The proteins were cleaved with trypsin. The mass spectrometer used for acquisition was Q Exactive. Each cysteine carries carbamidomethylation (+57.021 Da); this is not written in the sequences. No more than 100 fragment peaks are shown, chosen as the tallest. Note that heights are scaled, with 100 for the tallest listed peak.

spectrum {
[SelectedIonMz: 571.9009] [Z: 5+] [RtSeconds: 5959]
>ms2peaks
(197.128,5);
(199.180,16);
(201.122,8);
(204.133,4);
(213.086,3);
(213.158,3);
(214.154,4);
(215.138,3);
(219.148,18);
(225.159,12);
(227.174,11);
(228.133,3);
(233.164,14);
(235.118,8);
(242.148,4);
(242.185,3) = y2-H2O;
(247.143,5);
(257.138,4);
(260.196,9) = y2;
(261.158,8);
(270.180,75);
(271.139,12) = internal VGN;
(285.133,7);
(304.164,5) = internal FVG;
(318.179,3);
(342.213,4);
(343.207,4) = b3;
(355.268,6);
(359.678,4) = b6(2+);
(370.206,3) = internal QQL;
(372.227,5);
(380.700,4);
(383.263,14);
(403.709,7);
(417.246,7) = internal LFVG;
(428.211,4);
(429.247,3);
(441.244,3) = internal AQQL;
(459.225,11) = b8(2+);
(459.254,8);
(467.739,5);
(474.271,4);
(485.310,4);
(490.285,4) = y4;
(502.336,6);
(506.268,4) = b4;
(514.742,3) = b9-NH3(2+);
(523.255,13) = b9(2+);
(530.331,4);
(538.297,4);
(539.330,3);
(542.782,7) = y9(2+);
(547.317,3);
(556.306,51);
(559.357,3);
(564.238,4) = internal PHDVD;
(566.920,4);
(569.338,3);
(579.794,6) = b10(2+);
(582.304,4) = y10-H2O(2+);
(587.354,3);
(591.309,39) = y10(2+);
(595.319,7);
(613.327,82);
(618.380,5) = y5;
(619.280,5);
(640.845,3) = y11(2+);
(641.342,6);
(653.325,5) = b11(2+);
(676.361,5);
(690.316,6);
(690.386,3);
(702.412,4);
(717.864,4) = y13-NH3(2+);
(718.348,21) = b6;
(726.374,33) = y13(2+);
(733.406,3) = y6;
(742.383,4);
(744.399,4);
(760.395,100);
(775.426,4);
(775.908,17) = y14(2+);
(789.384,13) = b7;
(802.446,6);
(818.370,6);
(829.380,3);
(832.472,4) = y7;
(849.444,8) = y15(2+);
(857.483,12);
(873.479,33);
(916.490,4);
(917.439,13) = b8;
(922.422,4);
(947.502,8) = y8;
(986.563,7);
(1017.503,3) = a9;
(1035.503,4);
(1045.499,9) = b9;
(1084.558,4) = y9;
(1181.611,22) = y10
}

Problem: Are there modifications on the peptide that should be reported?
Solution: No, there is none to report.

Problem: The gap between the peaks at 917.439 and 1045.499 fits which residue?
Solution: A residue mass of 128.059, that of glutamine (Q), matches the observed gap of 128.060.

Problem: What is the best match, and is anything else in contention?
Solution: VSRYPDAQQLFVGNVPHDVDKTELK (confident)

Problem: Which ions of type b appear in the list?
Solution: b3, b4, b6, b7, b8, b9, b10 and b11.

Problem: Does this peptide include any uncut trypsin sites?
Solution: 2: after R3 and K21.